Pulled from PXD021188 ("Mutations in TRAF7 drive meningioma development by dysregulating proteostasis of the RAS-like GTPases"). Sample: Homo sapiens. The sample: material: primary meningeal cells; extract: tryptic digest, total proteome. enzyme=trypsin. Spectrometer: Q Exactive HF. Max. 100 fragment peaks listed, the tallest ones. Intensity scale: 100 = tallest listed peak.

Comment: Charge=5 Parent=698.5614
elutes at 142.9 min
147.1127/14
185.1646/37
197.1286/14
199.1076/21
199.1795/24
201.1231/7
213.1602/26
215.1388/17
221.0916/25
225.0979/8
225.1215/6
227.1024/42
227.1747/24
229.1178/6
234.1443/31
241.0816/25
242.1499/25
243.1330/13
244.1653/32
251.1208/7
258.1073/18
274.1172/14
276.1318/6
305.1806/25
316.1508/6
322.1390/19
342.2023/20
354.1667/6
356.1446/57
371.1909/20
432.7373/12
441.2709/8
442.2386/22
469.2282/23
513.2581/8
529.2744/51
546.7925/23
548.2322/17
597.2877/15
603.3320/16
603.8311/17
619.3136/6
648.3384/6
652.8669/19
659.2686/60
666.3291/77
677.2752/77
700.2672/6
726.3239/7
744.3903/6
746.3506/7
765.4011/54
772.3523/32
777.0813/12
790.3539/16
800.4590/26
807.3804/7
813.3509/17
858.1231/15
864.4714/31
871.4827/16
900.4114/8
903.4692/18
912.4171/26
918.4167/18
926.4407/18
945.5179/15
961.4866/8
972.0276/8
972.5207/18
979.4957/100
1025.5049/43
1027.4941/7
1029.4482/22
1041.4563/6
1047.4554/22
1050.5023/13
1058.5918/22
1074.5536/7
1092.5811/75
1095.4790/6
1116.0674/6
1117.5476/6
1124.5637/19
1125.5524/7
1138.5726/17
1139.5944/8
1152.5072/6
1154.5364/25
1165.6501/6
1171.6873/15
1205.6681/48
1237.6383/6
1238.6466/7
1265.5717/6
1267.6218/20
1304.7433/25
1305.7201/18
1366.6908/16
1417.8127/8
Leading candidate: YGTPEELQELVDTAHSMGIIVLLDVVHSHASK
ID confidence: very high, 99%
Modifications: none; Chemical formula: C154H246N40O50S; Calculated monoisotopic mass: 3487.7657 Da; Bond coverage: 22 of 31; Protein: 1,4-alpha-glucan-branching enzyme (GBE1, Q04446); Position in protein: 263-294
Fragment ions:
- 147.1127: y1+
- 185.1646: internal LV-CO
- 199.1076: internal TP
- 199.1795: internal II-CO
- 201.1231: internal LD-CO
- 213.1602: internal LV
- 215.1388: internal EL-CO
- 221.0916: b2+
- 225.0979: internal HS
- 225.1215: internal EL-H2O
- 227.1024: internal PE
- 227.1747: internal II
- 229.1178: internal LD
- 234.1443: y2+
- 242.1499: internal LQ
- 243.1330: internal EL
- 258.1073: internal QE
- 305.1806: y3+
- 316.1508: internal VDT
- 322.1390: b3+
- 342.2023: internal ELV
- 356.1446: internal PEE
- 371.1909: internal ELQ
- 432.7373: y8++
- 441.2709: internal VLLD
- 442.2386: y4+
- 469.2282: internal PEEL
- 529.2744: y5+
- 546.7925: y10++
- 548.2322: b5+
- 597.2877: internal PEELQ
- 603.3320: y11++
- 603.8311: y11++ M+1
- 652.8669: y12++
- 659.2686: b6-H2O+
- 666.3291: y6+
- 677.2752: b6+
- 726.3239: internal PEELQE
- 765.4011: y7+
- 772.3523: b7-H2O+
- 777.0813: y22+++
- 790.3539: b7+
- 864.4714: y8+
- 900.4114: b8-H2O+
- 918.4167: b8+
- 961.4866: y9-H2O+
- 972.0276: y18++
- 972.5207: y18++ M+1
- 979.4957: y9+
- 1029.4482: b9-H2O+
- 1047.4554: b9+
- 1074.5536: y10-H2O+
- 1092.5811: y10+
- 1205.6681: y11+
- 1304.7433: y12+
- 1417.8127: y13+